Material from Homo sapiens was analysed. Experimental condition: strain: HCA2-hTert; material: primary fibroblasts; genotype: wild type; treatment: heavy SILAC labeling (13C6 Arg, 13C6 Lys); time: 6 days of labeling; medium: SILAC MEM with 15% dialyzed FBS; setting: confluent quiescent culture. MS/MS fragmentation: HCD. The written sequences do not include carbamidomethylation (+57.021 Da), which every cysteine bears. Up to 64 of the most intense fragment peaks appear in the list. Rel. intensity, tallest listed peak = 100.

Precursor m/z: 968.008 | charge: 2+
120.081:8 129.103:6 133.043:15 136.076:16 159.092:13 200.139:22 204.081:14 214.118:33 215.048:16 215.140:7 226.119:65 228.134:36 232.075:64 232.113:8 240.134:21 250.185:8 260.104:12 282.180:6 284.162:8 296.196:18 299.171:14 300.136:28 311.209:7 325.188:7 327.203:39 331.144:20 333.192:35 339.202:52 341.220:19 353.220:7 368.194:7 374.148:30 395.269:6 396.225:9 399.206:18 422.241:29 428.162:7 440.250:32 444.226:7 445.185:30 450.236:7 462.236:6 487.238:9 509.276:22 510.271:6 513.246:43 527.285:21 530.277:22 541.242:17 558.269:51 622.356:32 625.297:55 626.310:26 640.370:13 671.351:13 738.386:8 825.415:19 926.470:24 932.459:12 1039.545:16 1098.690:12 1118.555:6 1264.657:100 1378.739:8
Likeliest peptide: ACVNLIPQITSIYEWK, probability 0.99
Modified residues: only the fixed ones
Molecular formula: C89H139N21O25S
Calculated mass: 1933.9972 Da
Share of listed intensity explained: 57%
Bond coverage: 12 of 15
Source protein: Protein CutA (CUTA, O60888)
Residues: 95-110
Taxon: Homo sapiens
Fragment matches: 129.103 y1-H2O, 133.043 immonium C(cam), 136.076 immonium Y, 159.092 immonium W, 204.081 a2, 232.075 b2, 327.203 internal-VNL, 331.144 b3, 333.192 y2, 339.202 internal-IPQ, 341.220 internal-NLI, 374.148 internal-CVN, 428.162 b4-NH3, 440.250 internal-PQIT, 444.226 y3-H2O, 445.185 b4, 462.236 y3, 527.285 internal-PQITS, 530.277 a5, 541.242 b5-NH3, 558.269 b5, 625.297 y4, 640.370 internal-PQITSI, 671.351 b6, 738.386 y5, 825.415 y6, 926.470 y7, 1039.545 y8, 1264.657 y10